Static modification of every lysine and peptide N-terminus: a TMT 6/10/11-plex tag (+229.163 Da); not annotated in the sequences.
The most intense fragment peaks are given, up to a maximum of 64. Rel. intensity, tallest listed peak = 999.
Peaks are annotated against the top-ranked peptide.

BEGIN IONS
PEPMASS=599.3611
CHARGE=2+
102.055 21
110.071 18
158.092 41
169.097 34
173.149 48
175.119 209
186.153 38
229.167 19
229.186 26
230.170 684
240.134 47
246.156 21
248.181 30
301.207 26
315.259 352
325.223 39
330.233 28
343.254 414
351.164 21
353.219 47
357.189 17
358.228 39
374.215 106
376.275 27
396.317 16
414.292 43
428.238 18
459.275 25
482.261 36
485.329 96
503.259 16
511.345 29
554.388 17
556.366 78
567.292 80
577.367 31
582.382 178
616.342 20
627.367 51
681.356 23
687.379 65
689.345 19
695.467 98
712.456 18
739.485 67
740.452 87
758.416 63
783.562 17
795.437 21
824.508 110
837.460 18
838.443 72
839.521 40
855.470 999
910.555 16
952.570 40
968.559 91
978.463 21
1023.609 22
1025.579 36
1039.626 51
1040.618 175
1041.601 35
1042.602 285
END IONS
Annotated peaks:
* 175.12 = y1
* 246.16 = y2
* 374.22 = y3
* 503.26 = y4
* 616.34 = y5
* 687.38 = y6
* 758.42 = y7
* 855.47 = y8
* 428.24 = y8(2+)
* 343.25 = b1
* 511.35 = b3
* 582.38 = b4
* 695.47 = b5
* 824.51 = b6
* 952.57 = b7
* 1023.61 = b8
* 158.09 = y1-NH3
* 357.19 = y3-NH3
* 837.46 = y8-H2O
* 838.44 = y8-NH3
* 315.26 = a1
* 554.39 = a4
* 169.10 = internal PA
* 240.13 = internal PAA
* 353.22 = internal PAAL
* 482.26 = internal PAALE
* 102.06 = immonium E
* 230.17 = cleaved tag
Best match: LPAALEQAR
Match probability: 99%
Other contenders: none close
Modified residues: only the fixed ones | Chemical formula: C50[13C]4H93N14[15N]O15 | Monoisotopic mass: 1196.7080 Da | Precursor error: -0.3 ppm | Explained intensity: 68% | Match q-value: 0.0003 | Measured neutral mass: 1196.708 Da | Residues the ladder does not order: none

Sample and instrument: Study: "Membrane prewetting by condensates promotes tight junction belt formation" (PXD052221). Sample source (organism): Canis lupus familiaris. APEX2 biotin-phenol labelling, SP3 digestion with trypsin, TMT10plex labelling, high-pH fractionation into 6 fractions, nanoLC on Orbitrap Fusion Lumos, data-dependent acquisition. Recorded for this sample: strain: MDCK-II. Cleaved with trypsin. Instrument | Orbitrap Fusion Lumos.